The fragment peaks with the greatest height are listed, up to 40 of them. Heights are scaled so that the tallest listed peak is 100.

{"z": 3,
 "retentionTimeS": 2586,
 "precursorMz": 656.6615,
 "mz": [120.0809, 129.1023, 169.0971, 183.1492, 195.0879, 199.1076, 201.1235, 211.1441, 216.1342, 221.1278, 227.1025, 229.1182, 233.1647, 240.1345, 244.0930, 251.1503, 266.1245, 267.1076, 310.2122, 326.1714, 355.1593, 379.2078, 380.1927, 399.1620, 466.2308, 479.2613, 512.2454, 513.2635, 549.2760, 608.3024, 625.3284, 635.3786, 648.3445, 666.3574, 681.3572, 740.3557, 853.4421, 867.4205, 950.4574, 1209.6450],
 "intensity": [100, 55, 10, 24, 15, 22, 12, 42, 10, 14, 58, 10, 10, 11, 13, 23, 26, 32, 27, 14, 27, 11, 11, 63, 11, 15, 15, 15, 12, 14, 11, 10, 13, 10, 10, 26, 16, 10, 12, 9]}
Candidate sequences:
1. ASKPEPAADTFLDLLHEN 0.90
Molecular formula: C87H134N22O30
Calculated mass: 1966.9636 Da
Matched intensity: 45%
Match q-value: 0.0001
Protein match: 60S ribosomal protein (AA0117_g3753, A0A177DWF9)
Observed mass: 1966.963 Da
Fragment ions: 399.1620 -> y3, 512.2454 -> y4, 625.3284 -> y5, 740.3557 -> y6, 853.4421 -> y7, 513.2635 -> b5, 681.3572 -> b7, 867.4205 -> b9, 244.0930 -> y2-H2O, 608.3024 -> y5-NH3, 950.4574 -> b10-H2O, 240.1345 -> internal PAA, 355.1593 -> internal PAAD, 380.1927 -> internal LHE, 466.2308 -> internal PEPAA, 479.2613 -> internal DLLH, 120.0809 -> immonium F

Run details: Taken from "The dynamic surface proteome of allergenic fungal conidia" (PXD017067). Recorded for this sample: organism: Alternaria alternata; material: resting conidia. Proteins were proteolysed with trypsin. Measured on Q Exactive.